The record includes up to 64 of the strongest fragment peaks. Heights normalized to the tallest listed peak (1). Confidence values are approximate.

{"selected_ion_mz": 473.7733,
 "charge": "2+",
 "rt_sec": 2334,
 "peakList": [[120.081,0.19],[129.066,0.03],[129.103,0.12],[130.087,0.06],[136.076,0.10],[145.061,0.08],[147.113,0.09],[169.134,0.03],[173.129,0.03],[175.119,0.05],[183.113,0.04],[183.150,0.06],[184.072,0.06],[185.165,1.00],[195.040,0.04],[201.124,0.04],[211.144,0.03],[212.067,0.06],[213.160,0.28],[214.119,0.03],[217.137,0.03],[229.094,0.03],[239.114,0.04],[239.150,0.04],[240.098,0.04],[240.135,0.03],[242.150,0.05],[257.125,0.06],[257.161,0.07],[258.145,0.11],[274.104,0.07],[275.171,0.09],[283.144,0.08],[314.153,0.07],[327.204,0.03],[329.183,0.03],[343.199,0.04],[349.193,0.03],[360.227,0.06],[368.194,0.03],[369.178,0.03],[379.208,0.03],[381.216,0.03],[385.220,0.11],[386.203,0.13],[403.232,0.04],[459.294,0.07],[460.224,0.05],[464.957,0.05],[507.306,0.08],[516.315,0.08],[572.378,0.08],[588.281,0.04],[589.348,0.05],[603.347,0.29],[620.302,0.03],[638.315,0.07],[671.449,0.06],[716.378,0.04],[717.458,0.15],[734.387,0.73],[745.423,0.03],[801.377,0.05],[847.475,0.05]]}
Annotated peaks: [(185.165, "a2"), (734.387, "y6"), (603.347, "y5"), (213.160, "b2"), (386.203, "y3-NH3"), (129.103, "y1-H2O"), (258.145, "y2-NH3"), (385.220, "y3-H2O"), (275.171, "y2"), (147.113, "y1"), (516.315, "y4"), (257.161, "y2-H2O"), (130.087, "y1-NH3"), (257.125, "internal QQ"), (847.475, "y7"), (460.224, "internal MSLQ"), (242.150, "internal LQ"), (183.113, "internal SL-H2O"), (716.378, "y6-H2O"), (201.124, "internal SL"), (403.232, "y3"), (329.183, "internal SLQ"), (173.129, "internal SL-CO")]
Candidate: VIMSLQQK
Match confidence: high, 99%
Modifications: none
Molecular formula: C41H75N11O12S
Theoretical neutral mass: 945.5317 Da
From protein: Calpain-6 (CAPN6, Q9Y6Q1)
Protein's organism: Homo sapiens
Stretches of unproven order: none

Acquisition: The origin of the sample is Homo sapiens. Digestion was done with trypsin. MS2 fragmentation method: HCD.